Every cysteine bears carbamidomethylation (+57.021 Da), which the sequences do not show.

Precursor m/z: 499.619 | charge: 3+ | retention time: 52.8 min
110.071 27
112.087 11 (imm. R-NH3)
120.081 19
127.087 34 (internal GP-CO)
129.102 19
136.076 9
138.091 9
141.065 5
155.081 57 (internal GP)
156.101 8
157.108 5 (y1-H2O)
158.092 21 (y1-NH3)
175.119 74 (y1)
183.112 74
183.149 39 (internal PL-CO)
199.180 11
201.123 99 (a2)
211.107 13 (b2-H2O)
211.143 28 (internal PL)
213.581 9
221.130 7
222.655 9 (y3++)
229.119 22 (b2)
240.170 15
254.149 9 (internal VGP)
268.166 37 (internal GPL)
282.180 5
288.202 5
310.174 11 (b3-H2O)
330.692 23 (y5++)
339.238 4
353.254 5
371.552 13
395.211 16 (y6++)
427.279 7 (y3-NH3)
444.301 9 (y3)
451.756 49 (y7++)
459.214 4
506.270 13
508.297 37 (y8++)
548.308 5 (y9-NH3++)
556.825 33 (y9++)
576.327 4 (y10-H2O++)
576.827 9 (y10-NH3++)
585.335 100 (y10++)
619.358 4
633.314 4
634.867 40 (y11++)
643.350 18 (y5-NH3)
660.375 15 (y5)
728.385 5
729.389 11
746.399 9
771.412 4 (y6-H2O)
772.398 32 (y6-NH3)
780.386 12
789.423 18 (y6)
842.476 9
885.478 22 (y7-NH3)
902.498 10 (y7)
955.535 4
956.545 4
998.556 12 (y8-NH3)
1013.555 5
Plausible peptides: {"EVVGPLIESEIRR": "99%"}
Monoisotopic mass: 1495.8358 Da
Explained intensity: 74%
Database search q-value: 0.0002
Observed mass: 1495.835 Da
Order not fixed by the main ion series: E1-V2, S9-E10, I11-R12

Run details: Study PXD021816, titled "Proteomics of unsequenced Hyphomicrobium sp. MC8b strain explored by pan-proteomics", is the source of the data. The sample was obtained from Hyphomicrobium sp. MC8b. Protease: trypsin. Instrument: Q Exactive HF.